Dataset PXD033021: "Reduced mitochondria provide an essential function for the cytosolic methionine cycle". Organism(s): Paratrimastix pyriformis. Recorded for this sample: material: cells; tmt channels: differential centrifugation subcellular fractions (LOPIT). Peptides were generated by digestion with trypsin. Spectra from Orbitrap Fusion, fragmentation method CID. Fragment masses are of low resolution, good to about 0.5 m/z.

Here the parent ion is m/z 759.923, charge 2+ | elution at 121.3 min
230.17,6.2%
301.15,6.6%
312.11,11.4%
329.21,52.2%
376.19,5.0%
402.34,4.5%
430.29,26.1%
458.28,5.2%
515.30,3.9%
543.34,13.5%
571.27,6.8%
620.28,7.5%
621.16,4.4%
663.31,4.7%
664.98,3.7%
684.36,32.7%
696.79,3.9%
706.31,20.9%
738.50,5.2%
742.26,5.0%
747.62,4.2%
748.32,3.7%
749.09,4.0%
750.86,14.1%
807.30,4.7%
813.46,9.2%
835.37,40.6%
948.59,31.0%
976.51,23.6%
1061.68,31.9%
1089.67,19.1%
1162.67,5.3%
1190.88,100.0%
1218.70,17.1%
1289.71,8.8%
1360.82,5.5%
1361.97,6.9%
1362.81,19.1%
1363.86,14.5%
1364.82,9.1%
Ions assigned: 329.21 -> y3+ | 458.28 -> y4+ | 571.27 -> y5+ | 684.36 -> y6+ | 813.46 -> y7+ | 976.51 -> y8+ | 1089.67 -> y9+ | 1218.70 -> y10+ | 301.15 -> b1+ | 430.29 -> b2+ | 543.34 -> b3+ | 706.31 -> b4+ | 835.37 -> b5+ | 948.59 -> b6+ | 1061.68 -> b7+ | 1190.88 -> b8+ | 312.11 -> y3-NH3+ | 402.34 -> a2+ | 515.30 -> a3+ | 1162.67 -> a8+ | 750.86 -> precursor-H2O++
First choice: [TMT6plex]-AEIYELLEPGR
Confidence in the match: 0.99
Also possible: n/a
Modifications: a TMT 6/10/11-plex tag on the N-terminus
Chemical formula: C66[13C]4H112N15[15N]O21
Monoisotopic mass: 1517.8292 Da
Matched intensity: 79%
Backbone bonds with an ion: 8 of 10
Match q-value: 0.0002
Protein match: DNA ligase III (PAPYR_1228, A0ABQ8USF0)
Location: 90-100
Order not shown by the fragments: P9-R11